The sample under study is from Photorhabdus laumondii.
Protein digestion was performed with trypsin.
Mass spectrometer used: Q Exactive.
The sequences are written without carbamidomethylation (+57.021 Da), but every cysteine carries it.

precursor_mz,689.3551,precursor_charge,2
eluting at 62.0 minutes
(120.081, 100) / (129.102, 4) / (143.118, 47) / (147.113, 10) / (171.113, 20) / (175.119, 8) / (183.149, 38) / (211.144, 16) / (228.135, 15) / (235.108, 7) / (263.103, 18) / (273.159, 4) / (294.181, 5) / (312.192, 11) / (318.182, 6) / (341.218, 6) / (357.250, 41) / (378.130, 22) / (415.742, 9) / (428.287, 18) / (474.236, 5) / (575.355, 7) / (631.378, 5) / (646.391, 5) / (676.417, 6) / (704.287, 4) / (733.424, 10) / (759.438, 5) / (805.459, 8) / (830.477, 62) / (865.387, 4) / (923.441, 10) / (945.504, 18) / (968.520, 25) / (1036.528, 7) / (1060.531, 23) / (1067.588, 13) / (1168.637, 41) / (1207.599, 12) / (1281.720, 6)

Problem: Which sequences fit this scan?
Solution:
1. GLFDDPSAFAPLK - firm

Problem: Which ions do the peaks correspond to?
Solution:
120.08 immonium F
830.48 y8
143.12 a2
357.25 y3
183.15 PL-CO internal
1060.53 y10
378.13 FDD internal
171.11 b2
945.50 y9
428.29 y4
263.10 FD internal
211.14 PL internal
1207.60 y11
147.11 y1
733.42 y7
415.74 y8++
575.36 y5
235.11 FD-CO internal
318.18 b3
646.39 y6
474.24 PSAFA internal
129.10 y1-H2O

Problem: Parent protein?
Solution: 3-dehydroquinate synthase (aroB, Q7NA56), residues 20 to 32.